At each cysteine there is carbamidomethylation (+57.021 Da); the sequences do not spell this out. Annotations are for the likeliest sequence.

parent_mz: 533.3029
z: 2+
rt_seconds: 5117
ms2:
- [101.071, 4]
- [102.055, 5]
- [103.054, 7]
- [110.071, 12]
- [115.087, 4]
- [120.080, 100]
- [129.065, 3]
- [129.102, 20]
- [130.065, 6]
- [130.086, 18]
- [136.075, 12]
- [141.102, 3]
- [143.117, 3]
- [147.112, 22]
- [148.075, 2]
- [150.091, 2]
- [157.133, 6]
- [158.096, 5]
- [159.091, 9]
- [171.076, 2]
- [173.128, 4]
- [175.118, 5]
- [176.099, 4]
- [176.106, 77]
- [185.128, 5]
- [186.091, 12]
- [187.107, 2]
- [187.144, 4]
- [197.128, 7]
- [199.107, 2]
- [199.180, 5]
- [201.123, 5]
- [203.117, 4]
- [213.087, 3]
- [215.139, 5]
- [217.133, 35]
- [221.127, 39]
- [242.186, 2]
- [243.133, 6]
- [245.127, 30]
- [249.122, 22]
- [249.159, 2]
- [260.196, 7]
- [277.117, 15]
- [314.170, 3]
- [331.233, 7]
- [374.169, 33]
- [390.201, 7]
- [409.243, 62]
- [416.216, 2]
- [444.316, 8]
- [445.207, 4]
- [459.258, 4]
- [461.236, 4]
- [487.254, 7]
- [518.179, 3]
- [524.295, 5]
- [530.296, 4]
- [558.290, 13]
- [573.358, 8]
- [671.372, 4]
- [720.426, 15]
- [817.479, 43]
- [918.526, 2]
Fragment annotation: 147.112 y1 +K; 260.196 y2 +I; 331.233 y3 +A; 444.316 y4 +I; 573.358 y5 +E; 720.426 y6 +F; 817.479 y7 +P; 409.243 y7++; 918.526 y8 +T; 249.122 b2 +FT; 129.102 y1-H2O; 130.086 y1-NH3; 242.186 y2-H2O; 221.127 a2; 524.295 precursor-H2O++; 157.133 int IA-CO; 185.128 int IA; 199.107 int TP; 215.139 int EI-CO; 217.133 int PF-CO; 243.133 int EI; 245.127 int PF; 277.117 int FE; 314.170 int EIA; 374.169 int PFE; 390.201 int FEI; 461.236 int FEIA; 487.254 int PFEI; 558.290 int PFEIA; 671.372 int PFEIAI; 102.055 immonium E; 120.080 immonium F
First choice: FTPFEIAIK
ID confidence: firm, 99%
Mods: none | Calculated mass: 1064.5906 Da | Precursor error: +0.6 ppm | Explained intensity: 71% | Bonds covered: 8 of 8 | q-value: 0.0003 | From protein: GDP-L-fucose synthase (Bma-ger-1, A0A7I4KKT4) | Protein positions: 310-318 | Measured neutral mass: 1064.591 Da

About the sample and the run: Organism of origin: Brugia malayi. Experimental condition: material: microfilariae; time: microfilariae; treatment: PNGase F deglycosylation in 18O water; extract: total tryptic peptides (no enrichment). The sample was digested using trypsin. Note that the data were acquired on Q Exactive with HCD fragmentation.